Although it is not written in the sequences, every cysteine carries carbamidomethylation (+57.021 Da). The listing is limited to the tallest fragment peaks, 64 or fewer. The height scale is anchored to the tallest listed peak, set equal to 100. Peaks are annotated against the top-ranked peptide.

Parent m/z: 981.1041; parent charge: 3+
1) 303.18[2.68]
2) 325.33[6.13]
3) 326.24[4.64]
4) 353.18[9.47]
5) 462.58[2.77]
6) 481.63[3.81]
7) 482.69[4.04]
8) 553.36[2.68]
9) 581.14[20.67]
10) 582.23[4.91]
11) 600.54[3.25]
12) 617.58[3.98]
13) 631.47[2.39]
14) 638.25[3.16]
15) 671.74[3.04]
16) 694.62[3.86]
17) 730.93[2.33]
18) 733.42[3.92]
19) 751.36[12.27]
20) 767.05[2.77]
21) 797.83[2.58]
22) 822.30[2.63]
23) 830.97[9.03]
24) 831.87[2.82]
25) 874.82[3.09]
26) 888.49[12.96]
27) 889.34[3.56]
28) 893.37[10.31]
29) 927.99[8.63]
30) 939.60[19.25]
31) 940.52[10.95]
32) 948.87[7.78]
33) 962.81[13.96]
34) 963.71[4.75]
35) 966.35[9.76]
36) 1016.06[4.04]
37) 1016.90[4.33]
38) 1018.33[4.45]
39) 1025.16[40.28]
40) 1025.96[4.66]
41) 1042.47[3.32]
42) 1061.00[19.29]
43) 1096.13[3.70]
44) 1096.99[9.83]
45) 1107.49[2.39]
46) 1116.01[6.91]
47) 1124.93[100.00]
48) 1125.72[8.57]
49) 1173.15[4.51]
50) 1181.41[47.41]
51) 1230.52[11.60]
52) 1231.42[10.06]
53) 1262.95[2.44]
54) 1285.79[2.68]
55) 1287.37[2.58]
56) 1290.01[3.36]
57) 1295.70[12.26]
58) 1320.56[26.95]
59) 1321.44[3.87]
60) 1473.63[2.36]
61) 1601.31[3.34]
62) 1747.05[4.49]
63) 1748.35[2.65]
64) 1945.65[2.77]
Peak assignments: 303.18: y2; 1018.33: y8; 830.97: y13++; 888.49: y14++; 1025.16: y17++; 1096.13: y19++; 1124.93: y20++; 1181.41: y21++; 1230.52: y22++; 353.18: b2; 581.14: b4; 751.36: b6; 822.30: b7; 893.37: b8; 962.81: b17++; 1320.56: b23++; 1016.06: y17-H2O++; 733.42: b6-H2O; 582.23: b4 iso1
Best hit: [+26.0157]-YYEVLGAAATTDYNNNHEGREEDQR, fairly high
Calculated monoisotopic mass: 2940.2911 Da | Species: Homo sapiens

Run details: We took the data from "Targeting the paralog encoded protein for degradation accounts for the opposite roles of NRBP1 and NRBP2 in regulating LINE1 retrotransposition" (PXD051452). The sample comes from Homo sapiens. The sample: strain: MCF-7; material: cells; extract: immunoprecipitate, in-gel trypsin digest. The peptides come from proteins digested with trypsin. Fragment m/z values are accurate only to about 0.5.